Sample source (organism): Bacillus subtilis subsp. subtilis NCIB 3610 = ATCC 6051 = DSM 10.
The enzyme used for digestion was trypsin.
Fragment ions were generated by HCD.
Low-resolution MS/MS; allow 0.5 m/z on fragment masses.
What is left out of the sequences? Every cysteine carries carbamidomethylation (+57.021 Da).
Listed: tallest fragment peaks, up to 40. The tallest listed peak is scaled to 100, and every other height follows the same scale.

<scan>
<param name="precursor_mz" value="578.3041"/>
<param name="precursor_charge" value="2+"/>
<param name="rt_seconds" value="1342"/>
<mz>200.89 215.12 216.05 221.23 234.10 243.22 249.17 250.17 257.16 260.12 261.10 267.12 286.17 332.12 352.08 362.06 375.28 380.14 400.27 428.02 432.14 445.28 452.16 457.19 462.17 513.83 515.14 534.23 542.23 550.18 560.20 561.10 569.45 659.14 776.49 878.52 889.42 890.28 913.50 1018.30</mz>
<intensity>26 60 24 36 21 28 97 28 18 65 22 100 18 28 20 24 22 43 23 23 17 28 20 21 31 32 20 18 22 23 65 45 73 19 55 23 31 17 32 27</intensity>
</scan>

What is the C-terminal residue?
Residue: lysine (K).

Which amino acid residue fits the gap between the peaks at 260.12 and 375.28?
The gap amounts to 115.16; the matching residue is aspartate (D) at residue mass 115.03.

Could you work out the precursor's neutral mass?
By the relation M = (m/z − 1.00728) × 2, M is 1154.594 Da.

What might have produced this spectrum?
#1 EHINTVSDLK (99%)

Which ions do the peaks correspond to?
y2: 260.12
b2: 267.12
y6^2+: 332.12
a3: 352.08
b3-18: 362.06
y3: 375.28
b3: 380.14
y8^2+: 445.28
y4: 462.17
y9^2+: 513.83
precursor-18^2+: 569.45
y7: 776.49
y8: 889.42
y8 M+1: 890.28

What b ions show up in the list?
b2 and b3.